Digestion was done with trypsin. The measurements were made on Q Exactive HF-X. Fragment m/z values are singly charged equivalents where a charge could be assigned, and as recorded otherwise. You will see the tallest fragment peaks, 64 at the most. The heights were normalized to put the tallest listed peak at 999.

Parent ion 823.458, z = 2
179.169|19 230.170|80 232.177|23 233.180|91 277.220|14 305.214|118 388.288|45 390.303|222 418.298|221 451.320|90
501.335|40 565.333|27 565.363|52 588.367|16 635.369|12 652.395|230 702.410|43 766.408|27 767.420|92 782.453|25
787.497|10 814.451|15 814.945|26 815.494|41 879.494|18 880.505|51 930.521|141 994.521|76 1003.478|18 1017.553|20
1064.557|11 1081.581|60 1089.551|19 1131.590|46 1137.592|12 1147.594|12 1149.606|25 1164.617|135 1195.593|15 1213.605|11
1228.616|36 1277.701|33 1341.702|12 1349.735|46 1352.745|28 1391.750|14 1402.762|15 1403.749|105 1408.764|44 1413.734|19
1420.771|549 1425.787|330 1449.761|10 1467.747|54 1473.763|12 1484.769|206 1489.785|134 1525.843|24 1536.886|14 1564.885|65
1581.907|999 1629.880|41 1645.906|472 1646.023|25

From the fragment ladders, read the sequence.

From precursor m/z 823.458 and charge 2+, the neutral mass comes to 1644.901 Da.

We read the y series from the C-terminus, starting from water plus a proton (19.018):
y1 451.320: +432.302 = K(+304.21)
y2 565.363: +114.043 = N
y3 652.395: +87.032 = S
y4 767.420: +115.025 = D
y5 880.505: +113.085 = L/I
y7 1081.581: +201.076 = a gap that fits N + S (order open)
y8 1228.616: +147.035 = M(+15.99)
From the end of the y ladder to the whole peptide (MH+): 417.29 = L/I with the terminal +304.21

Beginning at a proton (1.007), read the b ions from the N-terminus:
b1 418.298: +417.291 = L/I with the terminal +304.21
b2 565.333: +147.035 = M(+15.99)
b4 766.408: +201.075 = a gap that fits N + S (order open)
b5 879.494: +113.086 = L/I
b6 994.521: +115.027 = D
b8 1195.593: +201.072 = a gap that fits N + S (order open)
(MH+ - H2O) less the final b ion: 432.31 = K(+304.21)

What the steps support is [+304.2071]-LM[+15.9949][201.075]LDSNK[+304.2071]; they leave the rest open. L = Leu or Ile.

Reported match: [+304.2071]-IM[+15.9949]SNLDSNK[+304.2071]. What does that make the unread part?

- SN: calculated 201.075, observed 201.075
Calculated mass 1644.900 Da; observed 1644.901 Da.

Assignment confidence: firm
Assignments: parent+ 1645.906 | y3+ 652.395 | a1+ 390.303 | b1+ 418.298 | b6-CH4SO+ 930.521 | y8-CH4SO+ 1164.617 | whole tag 305.214 | y4+ 767.420 | y1+ 451.320 | b6+ 994.521 | y7+ 1081.581 | y2+ 565.363 | y5+ 880.505 | b8-CH4SO+ 1131.590 | b4-CH4SO+ 702.410 | b5-CH4SO+ 815.494 | b2-CH4SO+ 501.335 | y8+ 1228.616 | b2+ 565.333 | b4+ 766.408 | parent-NH3++ 814.945 | b7-CH4SO+ 1017.553 | b5+ 879.494 | b3-CH4SO+ 588.367 | parent-H2O++ 814.451 | b8+ 1195.593 | y3-NH3+ 635.369 | y7-NH3+ 1064.557